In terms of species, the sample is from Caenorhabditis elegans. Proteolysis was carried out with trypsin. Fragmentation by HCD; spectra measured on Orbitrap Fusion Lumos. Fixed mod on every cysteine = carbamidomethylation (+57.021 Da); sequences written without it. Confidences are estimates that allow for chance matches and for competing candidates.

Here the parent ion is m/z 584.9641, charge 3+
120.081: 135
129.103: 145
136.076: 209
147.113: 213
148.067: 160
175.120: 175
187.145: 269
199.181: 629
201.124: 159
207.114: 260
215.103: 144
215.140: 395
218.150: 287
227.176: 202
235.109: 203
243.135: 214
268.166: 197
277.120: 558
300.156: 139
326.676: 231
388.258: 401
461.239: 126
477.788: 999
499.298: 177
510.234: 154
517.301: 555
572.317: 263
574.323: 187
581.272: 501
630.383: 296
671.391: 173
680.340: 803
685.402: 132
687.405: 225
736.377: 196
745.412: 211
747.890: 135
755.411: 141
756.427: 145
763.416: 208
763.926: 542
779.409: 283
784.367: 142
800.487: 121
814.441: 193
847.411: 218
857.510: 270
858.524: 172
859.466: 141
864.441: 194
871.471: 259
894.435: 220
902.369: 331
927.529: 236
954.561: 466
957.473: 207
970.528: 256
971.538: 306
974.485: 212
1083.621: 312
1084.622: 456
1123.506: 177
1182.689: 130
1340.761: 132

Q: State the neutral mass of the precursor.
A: With 1.00728 as the proton mass, (m/z − 1.00728) × 3 = 1751.870 Da.

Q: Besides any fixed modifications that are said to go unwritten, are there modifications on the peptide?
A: Yes. To be listed: deamidation on N1.

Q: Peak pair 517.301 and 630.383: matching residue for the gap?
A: Gap of 113.082 observed, consistent with residue mass 113.084 for leucine or isoleucine (L/I).

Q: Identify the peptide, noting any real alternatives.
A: {"N(+0.98)GVTHAVVDNDLEGIAK": "95%"}

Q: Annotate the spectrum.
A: 147.113 y1; 218.150 y2; 388.258 y4; 517.301 y5; 630.383 y6; 745.412 y7; 974.485 y9; 510.234 b5; 581.272 b6; 680.340 b7; 779.409 b8; 894.435 b9; 1123.506 b11; 129.103 y1-H2O; 201.124 y2-NH3; 300.156 int LEG

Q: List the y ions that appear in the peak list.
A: y1, y2, y4, y5, y6, y7 and y9.

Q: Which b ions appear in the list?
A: b5, b6, b7, b8, b9 and b11.

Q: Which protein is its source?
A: Acetyl-CoA carboxylase (pod-2, H2L0M0), residues 1744 to 1760.

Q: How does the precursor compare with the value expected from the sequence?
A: The calculated m/z equals 584.9636; accordingly, the error equals +0.8 ppm.